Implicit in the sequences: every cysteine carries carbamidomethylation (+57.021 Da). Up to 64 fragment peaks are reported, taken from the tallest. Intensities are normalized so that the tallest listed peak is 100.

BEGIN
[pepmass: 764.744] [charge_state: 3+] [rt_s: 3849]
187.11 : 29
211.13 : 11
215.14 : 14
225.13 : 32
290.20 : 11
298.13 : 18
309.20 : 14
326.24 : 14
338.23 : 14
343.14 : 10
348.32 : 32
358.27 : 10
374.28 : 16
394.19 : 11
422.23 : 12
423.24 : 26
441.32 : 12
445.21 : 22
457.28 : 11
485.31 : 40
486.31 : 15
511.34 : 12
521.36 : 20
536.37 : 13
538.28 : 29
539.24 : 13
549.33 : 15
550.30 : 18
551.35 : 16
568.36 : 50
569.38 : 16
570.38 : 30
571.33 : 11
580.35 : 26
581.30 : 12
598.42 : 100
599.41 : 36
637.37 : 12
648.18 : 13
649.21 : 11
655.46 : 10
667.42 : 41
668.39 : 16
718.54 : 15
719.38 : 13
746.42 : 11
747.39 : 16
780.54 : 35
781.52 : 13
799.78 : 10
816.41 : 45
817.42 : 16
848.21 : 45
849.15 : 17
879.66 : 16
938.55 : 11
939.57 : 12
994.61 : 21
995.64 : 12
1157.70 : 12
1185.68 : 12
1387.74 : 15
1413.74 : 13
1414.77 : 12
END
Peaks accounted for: 225.13 b2 | 338.23 b3 | 348.32 b6^2+ | 374.28 y3 | 457.28 a4 or y12-H2O^3+ | 485.31 b4 | 486.31 b4 isotope | 511.34 y4 | 568.36 y5 | 569.38 y5 isotope | 570.38 a5 or y10-H2O^2+ | 580.35 b5-H2O | 581.30 b5-H2O isotope | 598.42 b5 | 599.41 b5 isotope | 667.42 y6 | 668.39 y6 isotope | 780.54 y7 | 781.52 y7 isotope | 799.78 y14^2+ | 848.21 y15^2+ | 879.66 y8 | 994.61 y9 | 995.64 y9 isotope | 1157.70 y10 | 1387.74 y12 | 1413.74 b12 | 1414.77 b12 isotope
Candidates, best first:
1) HSLFLPPLDDYDVLVGHNIK [secure, 99%]
Chemical formula: C107H162N26O30 | Backbone bonds with an ion: 14 of 19 | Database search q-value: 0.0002 | Protein match: DNA-directed DNA polymerase (Tb11.02.0770, Q386I5) | Organism: Trypanosoma brucei | Neutral mass: 2291.210 Da | Order not shown by the fragments: H1-S2, P7-L8, N18-K20

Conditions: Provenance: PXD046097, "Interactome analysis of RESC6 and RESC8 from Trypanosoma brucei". The sample was prepared from Trypanosoma brucei. Recorded for this sample: strain: procyclic form 29-13; material: mitochondrial extract; extract: streptavidin pulldown of biotinylated proteins; genotype: RESC8-TurboID, RESC14 RNAi. Proteins were subjected to digestion with trypsin. Peptides were fragmented with HCD and the spectra were recorded on Orbitrap Fusion Lumos. Expect fragment mass errors of up to 0.5 m/z.